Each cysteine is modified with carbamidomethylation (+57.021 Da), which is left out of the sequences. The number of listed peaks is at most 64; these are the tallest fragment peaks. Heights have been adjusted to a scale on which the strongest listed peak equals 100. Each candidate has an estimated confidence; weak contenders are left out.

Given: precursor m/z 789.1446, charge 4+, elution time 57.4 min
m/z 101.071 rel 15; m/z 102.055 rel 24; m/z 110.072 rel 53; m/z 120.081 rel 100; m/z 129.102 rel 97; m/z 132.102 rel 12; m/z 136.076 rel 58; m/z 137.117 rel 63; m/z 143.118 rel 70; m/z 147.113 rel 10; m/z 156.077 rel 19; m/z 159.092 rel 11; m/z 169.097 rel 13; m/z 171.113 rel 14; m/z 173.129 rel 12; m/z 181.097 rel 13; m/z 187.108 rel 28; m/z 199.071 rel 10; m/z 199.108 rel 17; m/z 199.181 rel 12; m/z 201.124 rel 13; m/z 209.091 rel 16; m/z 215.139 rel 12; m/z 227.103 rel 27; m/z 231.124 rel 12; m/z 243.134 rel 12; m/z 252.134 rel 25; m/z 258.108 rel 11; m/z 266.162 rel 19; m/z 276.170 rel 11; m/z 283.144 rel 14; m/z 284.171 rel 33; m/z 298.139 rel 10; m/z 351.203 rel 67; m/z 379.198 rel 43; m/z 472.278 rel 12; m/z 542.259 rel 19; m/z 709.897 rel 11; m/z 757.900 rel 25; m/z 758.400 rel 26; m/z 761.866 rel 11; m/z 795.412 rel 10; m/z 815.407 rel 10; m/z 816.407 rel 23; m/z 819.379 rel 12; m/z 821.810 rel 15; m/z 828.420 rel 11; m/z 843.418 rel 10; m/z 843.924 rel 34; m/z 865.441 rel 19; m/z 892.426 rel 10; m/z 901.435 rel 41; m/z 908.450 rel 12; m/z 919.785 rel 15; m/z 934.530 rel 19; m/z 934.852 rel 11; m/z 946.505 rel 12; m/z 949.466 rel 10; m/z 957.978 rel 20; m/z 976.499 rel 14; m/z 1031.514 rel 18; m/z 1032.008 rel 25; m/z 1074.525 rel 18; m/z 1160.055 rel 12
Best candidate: EPAVYFKEQFLDGDGWTSRWIESKHK (prob. 99%)
Precursor mass error: +4.3 ppm | Explained intensity: 69% | Bonds covered: 14 of 25 | From protein: Calreticulin (CALR, P27797) | Residues: 18-43
Interpreted peaks:
m/z 101.071 rel 15 assignment imm(Q); m/z 102.055 rel 24 assignment a1; m/z 110.072 rel 53 assignment imm(H); m/z 120.081 rel 100 assignment imm(F); m/z 129.102 rel 97 assignment y1-H2O; m/z 132.102 rel 12 assignment unknown; m/z 136.076 rel 58 assignment imm(Y); m/z 137.117 rel 63 assignment unknown; m/z 143.118 rel 70 assignment int. AV-CO; m/z 147.113 rel 10 assignment y1; m/z 156.077 rel 19 assignment unknown; m/z 159.092 rel 11 assignment imm(W); m/z 169.097 rel 13 assignment int. PA; m/z 171.113 rel 14 assignment int. AV; m/z 173.129 rel 12 assignment unknown; m/z 181.097 rel 13 assignment unknown; m/z 187.108 rel 28 assignment unknown; m/z 199.071 rel 10 assignment unknown; m/z 199.108 rel 17 assignment a2; m/z 199.181 rel 12 assignment unknown; m/z 201.124 rel 13 assignment unknown; m/z 209.091 rel 16 assignment b2-H2O; m/z 215.139 rel 12 assignment int. IE-CO; m/z 227.103 rel 27 assignment b2; m/z 231.124 rel 12 assignment unknown; m/z 243.134 rel 12 assignment int. IE; m/z 252.134 rel 25 assignment unknown; m/z 258.108 rel 11 assignment int. EQ; m/z 266.162 rel 19 assignment y2-H2O; m/z 276.170 rel 11 assignment int. FK; m/z 283.144 rel 14 assignment unknown; m/z 284.171 rel 33 assignment y2; m/z 298.139 rel 10 assignment b3; m/z 351.203 rel 67 assignment unknown; m/z 379.198 rel 43 assignment b4-H2O; m/z 472.278 rel 12 assignment unknown; m/z 542.259 rel 19 assignment b5-H2O; m/z 709.897 rel 11 assignment unknown; m/z 757.900 rel 25 assignment y12(2+); m/z 758.400 rel 26 assignment y12(2+) isotope; m/z 761.866 rel 11 assignment unknown; m/z 795.412 rel 10 assignment unknown; m/z 815.407 rel 10 assignment y13(2+); m/z 816.407 rel 23 assignment y20(3+); m/z 819.379 rel 12 assignment unknown; m/z 821.810 rel 15 assignment unknown; m/z 828.420 rel 11 assignment unknown; m/z 843.418 rel 10 assignment unknown; m/z 843.924 rel 34 assignment y14(2+); m/z 865.441 rel 19 assignment y21(3+); m/z 892.426 rel 10 assignment y15-H2O(2+); m/z 901.435 rel 41 assignment y15(2+); m/z 908.450 rel 12 assignment unknown; m/z 919.785 rel 15 assignment y22(3+); m/z 934.530 rel 19 assignment unknown; m/z 934.852 rel 11 assignment unknown; m/z 946.505 rel 12 assignment unknown; m/z 949.466 rel 10 assignment y16-NH3(2+); m/z 957.978 rel 20 assignment y16(2+); m/z 976.499 rel 14 assignment y24(3+); m/z 1031.514 rel 18 assignment y17(2+); m/z 1032.008 rel 25 assignment y17(2+) isotope; m/z 1074.525 rel 18 assignment b9-H2O; m/z 1160.055 rel 12 assignment y19(2+)

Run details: The sample was taken from Homo sapiens. Sample details: strain: MCF-7; material: cell lysate; method: SILAC, Q Exactive; silac pair: MCF-7 vs MCF-7 control. The technique used to fragment the peptides was HCD.